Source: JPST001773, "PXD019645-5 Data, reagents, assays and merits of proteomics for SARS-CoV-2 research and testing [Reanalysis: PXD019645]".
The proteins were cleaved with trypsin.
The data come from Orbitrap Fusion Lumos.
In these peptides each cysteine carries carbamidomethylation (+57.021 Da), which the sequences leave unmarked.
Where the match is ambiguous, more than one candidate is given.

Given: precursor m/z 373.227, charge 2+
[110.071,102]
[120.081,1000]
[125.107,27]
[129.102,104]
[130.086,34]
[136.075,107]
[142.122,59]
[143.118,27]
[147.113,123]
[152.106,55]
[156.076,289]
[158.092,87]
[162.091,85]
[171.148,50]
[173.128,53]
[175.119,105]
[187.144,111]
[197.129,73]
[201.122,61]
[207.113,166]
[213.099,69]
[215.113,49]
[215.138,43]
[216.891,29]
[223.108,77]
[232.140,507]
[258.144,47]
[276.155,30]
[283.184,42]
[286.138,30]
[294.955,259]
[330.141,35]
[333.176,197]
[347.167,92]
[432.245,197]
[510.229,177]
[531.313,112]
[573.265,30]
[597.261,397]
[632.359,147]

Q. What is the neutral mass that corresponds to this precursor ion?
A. 744.439 Da. Working: subtract the proton mass 1.00728 from the m/z, then multiply by 2.

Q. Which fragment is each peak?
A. y(1)-18 (129.102), y(1)-17 (130.086), y(1) (147.113), a(2) (187.144), b(2)-18 (197.129), b(2) (215.138), y(2)-18 (258.144), y(2) (276.155), VGE internal (286.138), y(3) (333.176), y(4) (432.245), y(5) (531.313), y(6) (632.359)

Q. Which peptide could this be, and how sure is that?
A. LTVVGEK (confidence 99%)

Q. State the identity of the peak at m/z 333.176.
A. m/z 333.176 = y(3); the last 3 residues (GEK), charge 1+.

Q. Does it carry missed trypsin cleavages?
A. Zero missed sites.